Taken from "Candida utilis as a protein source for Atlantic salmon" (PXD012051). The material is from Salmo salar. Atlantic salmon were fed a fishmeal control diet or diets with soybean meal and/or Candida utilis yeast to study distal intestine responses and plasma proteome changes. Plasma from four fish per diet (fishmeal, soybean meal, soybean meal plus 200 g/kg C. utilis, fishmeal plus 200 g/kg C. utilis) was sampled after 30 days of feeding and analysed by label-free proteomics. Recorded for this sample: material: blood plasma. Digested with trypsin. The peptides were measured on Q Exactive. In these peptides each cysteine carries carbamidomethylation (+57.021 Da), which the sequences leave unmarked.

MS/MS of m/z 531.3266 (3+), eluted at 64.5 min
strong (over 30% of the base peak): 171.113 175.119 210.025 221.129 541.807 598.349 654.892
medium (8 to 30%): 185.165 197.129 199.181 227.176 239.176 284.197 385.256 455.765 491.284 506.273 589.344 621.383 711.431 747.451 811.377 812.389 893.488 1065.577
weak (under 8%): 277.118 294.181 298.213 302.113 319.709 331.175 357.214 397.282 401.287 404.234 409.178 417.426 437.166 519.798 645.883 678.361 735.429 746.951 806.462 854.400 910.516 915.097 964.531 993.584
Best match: VAIILTASANPRPLR
How sure: 99%
PTMs: none | Elemental formula: C71H126N22O19 | Theoretical neutral mass: 1590.9570 Da | Explained intensity: 68% | Bonds covered: 10 of 14 | Organism: Salmo salar | Precursor neutral mass: 1590.958 Da
Annotated peaks:
175.12	y1
385.26	y3
319.71	y5²⁺
910.52	y8
455.77	y8²⁺
491.28	y9²⁺
541.81	y10²⁺
598.35	y11²⁺
654.89	y12²⁺
711.43	y13²⁺
746.95	y14²⁺
171.11	b2
284.20	b3
397.28	b4
621.38	y5-NH3
735.43	y6-NH3
806.46	y7-NH3
893.49	y8-NH3
964.53	y9-NH3
1065.58	y10-NH3
589.34	y11-H2O²⁺
645.88	y12-H2O²⁺
199.18	internal II-CO
227.18	internal II
298.21	internal AII
747.45	y14²⁺+i